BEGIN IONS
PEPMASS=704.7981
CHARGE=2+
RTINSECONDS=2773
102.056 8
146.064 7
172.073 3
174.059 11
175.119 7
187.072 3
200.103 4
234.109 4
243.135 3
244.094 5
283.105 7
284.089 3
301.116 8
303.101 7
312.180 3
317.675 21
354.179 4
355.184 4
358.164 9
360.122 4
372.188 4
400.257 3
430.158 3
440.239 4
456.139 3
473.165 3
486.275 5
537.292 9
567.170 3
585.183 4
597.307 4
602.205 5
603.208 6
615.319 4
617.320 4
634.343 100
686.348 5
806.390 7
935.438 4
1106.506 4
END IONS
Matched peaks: 102.06: imm(E); 146.06: a1+; 172.07: internal-GN; 174.06: b1+; 175.12: y1+; 187.07: internal-EG; 244.09: internal-NE; 283.11: internal-EGN-H2O; 301.12: internal-EGN; 303.10: b2+; 312.18: y2+; 317.68: y6++; 360.12: b3+; 430.16: internal-EGNE; 440.24: y4+; 537.29: y5+; 603.21: b5+; 617.32: y6-NH3+; 634.34: y6+; 806.39: y8+; 935.44: y9+; 1106.51: y11+
Candidate sequences:
- (ac)-MEGNEGDPPGAHR 99%
Calculated monoisotopic mass: 1407.5837 Da; Precursor mass error: -1.5 ppm; Explained intensity: 76%; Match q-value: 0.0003; Measured neutral mass: 1407.582 Da; Residues whose order the peaks leave open: G6-D7, G10-A11

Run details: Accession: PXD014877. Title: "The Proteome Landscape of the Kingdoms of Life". The sample: organism: Gallus gallus; fraction: high-pH fraction 7. Proteolysis was carried out with trypsin. Instrument: Q Exactive (fragmentation by HCD).